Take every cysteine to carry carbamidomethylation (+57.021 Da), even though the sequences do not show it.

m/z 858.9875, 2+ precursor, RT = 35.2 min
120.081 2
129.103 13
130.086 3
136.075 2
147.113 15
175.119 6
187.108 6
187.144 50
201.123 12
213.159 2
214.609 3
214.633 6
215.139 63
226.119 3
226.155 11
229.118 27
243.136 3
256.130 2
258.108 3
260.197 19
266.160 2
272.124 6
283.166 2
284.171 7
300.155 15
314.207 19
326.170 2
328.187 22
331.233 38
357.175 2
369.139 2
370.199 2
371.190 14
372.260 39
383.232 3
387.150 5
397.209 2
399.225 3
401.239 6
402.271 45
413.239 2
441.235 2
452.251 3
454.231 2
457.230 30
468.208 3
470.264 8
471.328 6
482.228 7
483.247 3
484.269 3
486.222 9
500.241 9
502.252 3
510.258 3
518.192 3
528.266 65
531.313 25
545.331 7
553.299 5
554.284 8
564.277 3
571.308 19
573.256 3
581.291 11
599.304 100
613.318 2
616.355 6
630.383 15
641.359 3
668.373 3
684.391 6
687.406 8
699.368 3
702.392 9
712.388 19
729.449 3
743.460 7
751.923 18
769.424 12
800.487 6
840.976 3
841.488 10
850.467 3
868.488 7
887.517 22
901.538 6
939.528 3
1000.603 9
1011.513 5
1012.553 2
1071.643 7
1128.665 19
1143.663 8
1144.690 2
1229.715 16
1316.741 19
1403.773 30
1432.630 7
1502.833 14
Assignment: TIVSSTGALSLSEVPKK
How sure: confident, 99%
Modifications: none
Formula: C75H133N19O26
Calculated monoisotopic mass: 1715.9669 Da
Source protein: Dihydrolipoyl dehydrogenase (PSYICH_LOCUS2886, A0A9P0G820)
Position in protein: 196-212
Taxon: Psylliodes chrysocephalus
Neutral mass: 1715.960 Da
Matched peaks: y1-H2O+ = 129.10, y1-NH3+ = 130.09, y1+ = 147.11, a2+ = 187.14, b2+ = 215.14, b3+ = 314.21, internal-EVP = 326.17, y3+ = 372.26, b4-H2O+ = 383.23, b4+ = 401.24, b5-H2O+ = 470.26, y4+ = 471.33, b6-H2O+ = 571.31, y6+ = 687.41, b8-H2O+ = 699.37, y14++ = 702.39, y15++ = 751.92, y7+ = 800.49, parent-NH3++ = 850.47, y8+ = 887.52, y9+ = 1000.60, y10+ = 1071.64, y11+ = 1128.67, y12+ = 1229.72, y13+ = 1316.74, y14+ = 1403.77, y15+ = 1502.83

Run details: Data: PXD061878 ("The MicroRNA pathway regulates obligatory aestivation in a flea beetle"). The biological source of the sample is Psylliodes chrysocephalus. The sample: material: whole body, adult females (pool of 4). Protease for the digest: trypsin. Instrument: Q Exactive (fragmentation by HCD).